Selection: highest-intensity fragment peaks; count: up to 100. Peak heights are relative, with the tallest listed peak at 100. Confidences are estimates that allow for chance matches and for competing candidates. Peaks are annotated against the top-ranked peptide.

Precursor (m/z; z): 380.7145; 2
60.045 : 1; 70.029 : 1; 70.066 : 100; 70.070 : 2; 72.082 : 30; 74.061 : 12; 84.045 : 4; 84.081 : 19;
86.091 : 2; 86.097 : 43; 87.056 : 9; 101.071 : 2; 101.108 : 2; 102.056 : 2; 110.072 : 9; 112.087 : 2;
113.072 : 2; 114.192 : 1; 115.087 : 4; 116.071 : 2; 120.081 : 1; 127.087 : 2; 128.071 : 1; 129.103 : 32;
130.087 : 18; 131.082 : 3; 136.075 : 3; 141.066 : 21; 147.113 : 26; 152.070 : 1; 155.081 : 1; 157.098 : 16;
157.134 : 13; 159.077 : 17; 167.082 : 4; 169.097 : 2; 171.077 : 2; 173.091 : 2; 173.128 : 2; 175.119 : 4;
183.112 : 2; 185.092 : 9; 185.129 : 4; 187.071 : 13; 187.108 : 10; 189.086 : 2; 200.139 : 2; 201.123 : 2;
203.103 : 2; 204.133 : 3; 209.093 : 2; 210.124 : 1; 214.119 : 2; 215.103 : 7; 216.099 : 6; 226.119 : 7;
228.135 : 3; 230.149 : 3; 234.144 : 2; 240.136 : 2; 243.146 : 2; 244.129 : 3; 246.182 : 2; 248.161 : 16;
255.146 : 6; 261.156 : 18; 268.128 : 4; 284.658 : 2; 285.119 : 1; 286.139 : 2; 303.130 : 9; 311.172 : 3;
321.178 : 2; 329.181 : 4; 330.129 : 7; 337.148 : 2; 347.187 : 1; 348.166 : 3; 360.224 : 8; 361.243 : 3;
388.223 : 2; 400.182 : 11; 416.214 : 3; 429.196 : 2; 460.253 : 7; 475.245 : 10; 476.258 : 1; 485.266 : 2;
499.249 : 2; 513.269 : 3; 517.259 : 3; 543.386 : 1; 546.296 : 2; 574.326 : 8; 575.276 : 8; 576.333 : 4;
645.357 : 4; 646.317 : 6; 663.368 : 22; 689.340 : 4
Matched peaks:
- y1 +K, 147.113
- y2 +T, 248.161
- y3 +L, 361.243
- y5 +TN, 576.333
- y6 +S, 663.368
- b2 +PS, 185.092
- b3 +T, 286.139
- b4 +N, 400.182
- b5 +L, 513.269
- y1-H2O, 129.103
- y1-NH3, 130.087
- y2-H2O, 230.149
- y6-H2O, 645.357
- b2-H2O, 167.082
- b3-H2O, 268.128
- a2, 157.098
- int ST-H2O, 171.077
- int ST, 189.086
- int NL-CO, 200.139
- int TN, 216.099
- int NL, 228.135
- int STN-H2O, 285.119
- int STN, 303.130
- int TNL-H2O, 311.172
- int TNL, 329.181
- int STNL, 416.214
- immonium S, 60.045
- immonium P, 70.066
- immonium T, 74.061
- immonium K-NH3, 84.081
- immonium L/I, 86.097
- immonium N, 87.056
- immonium K, 101.108
Assignment: PSTNLTK (prob. 99%)
Modified residues: none; Theoretical neutral mass: 759.4127 Da; Precursor mass error: +2.3 ppm; Intensity explained: 56%; Backbone bonds with an ion: 6 of 6; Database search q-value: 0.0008; Source protein: GST N-terminal domain-containing protein (faxc-1, Q9NA74); Residues: 2-8; Taxon: Caenorhabditis elegans; Neutral mass: 759.414 Da; Residues the ladder does not order: none

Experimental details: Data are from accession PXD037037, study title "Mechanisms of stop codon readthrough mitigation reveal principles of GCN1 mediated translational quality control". Organisms in this study: Caenorhabditis elegans and Homo sapiens. Digest: trypsin. How were the spectra acquired? On Q Exactive HF, using HCD.